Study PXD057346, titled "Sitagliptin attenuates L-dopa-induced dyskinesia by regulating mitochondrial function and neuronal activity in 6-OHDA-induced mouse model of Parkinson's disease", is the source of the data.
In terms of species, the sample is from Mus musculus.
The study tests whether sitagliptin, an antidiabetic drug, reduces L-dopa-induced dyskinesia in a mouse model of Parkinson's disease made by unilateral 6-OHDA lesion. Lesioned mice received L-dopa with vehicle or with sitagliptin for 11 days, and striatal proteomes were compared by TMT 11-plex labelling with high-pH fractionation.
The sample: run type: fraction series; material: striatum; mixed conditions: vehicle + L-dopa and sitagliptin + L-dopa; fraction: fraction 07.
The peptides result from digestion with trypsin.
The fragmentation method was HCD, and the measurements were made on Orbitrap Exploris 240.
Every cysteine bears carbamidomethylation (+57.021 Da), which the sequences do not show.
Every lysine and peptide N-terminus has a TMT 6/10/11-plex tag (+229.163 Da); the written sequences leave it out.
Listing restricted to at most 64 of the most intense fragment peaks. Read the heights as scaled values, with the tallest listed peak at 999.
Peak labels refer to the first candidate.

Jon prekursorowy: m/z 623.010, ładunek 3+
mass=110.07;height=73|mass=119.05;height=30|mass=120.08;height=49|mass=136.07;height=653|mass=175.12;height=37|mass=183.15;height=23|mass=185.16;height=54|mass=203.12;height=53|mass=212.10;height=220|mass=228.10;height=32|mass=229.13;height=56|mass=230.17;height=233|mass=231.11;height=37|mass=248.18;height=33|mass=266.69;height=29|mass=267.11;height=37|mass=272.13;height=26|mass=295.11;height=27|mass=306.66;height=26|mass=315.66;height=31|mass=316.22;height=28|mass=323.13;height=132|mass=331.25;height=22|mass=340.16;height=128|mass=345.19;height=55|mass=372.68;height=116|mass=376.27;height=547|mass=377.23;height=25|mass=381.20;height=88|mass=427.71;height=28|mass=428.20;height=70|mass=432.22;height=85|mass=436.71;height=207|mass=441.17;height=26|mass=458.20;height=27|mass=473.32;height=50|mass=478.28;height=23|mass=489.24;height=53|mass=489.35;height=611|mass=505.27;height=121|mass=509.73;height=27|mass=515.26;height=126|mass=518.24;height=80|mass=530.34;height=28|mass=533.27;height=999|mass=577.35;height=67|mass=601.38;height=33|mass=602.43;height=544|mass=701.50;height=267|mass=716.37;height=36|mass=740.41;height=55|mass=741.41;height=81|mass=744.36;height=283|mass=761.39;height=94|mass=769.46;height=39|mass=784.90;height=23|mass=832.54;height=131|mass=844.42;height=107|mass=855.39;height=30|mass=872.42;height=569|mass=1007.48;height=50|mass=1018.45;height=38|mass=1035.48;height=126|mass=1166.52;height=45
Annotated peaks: {"376.27": "y1", "489.35": "y2", "602.43": "y3", "701.50": "y4", "832.54": "y5", "345.19": "b1", "432.22": "b2", "533.27": "b3", "744.36": "b5", "872.42": "b6", "1035.48": "b7", "1166.52": "b8", "515.26": "b3-H2O", "855.39": "b6-NH3", "1018.45": "b7-NH3", "505.27": "a3", "716.37": "a5", "844.42": "a6", "1007.48": "a7", "203.12": "internal MV-CO", "212.10": "internal PN", "231.11": "internal MV", "267.11": "internal YM-CO", "295.11": "internal YM", "340.16": "internal PNQ", "136.07": "imm. Y", "230.17": "intact tag"}
Likeliest peptide: DSTPNQYMVLIK
How sure: almost certain, 99%
Mods: only the fixed ones
From protein: BRCA1-associated protein (Brap, Q99MP8)
Protein positions: 195-206
Species: Mus musculus
Stretches of unproven order: P4-N5